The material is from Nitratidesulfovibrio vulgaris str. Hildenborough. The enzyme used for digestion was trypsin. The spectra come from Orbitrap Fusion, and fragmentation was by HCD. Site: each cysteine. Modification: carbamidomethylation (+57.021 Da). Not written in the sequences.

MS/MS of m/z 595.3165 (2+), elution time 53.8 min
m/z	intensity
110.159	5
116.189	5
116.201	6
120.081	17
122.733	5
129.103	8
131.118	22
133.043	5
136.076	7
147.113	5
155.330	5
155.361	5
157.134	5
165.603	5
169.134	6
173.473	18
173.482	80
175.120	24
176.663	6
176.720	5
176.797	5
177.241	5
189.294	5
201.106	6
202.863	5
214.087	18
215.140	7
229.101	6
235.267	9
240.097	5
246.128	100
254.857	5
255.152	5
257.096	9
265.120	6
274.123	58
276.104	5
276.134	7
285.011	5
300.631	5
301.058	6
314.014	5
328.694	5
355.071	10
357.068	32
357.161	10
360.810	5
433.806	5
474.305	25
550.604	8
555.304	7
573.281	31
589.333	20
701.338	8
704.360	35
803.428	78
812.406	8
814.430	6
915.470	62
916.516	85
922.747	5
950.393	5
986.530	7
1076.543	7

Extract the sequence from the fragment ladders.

The precursor has m/z 595.3165 and charge 2+, which gives a neutral mass of 1188.618 Da.

y ladder (C-terminus first), start = water + proton (19.018):
y1 175.120: +156.102 = R
y ion 474.305: +299.185 = an open gap
y ion 589.333: +115.028 = D
y ion 704.360: +115.027 = D
y ion 803.428: +99.068 = V
y ion 916.516: +113.088 = L/I
y ion 1076.543: +160.027 = C(+57.02)
Remainder from the last y ion to MH+: 113.08 = L/I

From these steps alone: LCLVDD(299.185 Da)R. Each L may be isoleucine.

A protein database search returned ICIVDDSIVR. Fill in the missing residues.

Gap 299.185 -> SIV (299.185)
Peptide mass: 1188.617 Da (calculated).

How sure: 99%
Peak annotations:
* 175.120 = y1
* 474.305 = y4
* 589.333 = y5
* 704.360 = y6
* 803.428 = y7
* 916.516 = y8
* 1076.543 = y9
* 274.123 = b2
* 246.128 = a2
* 133.043 = C(cam) immonium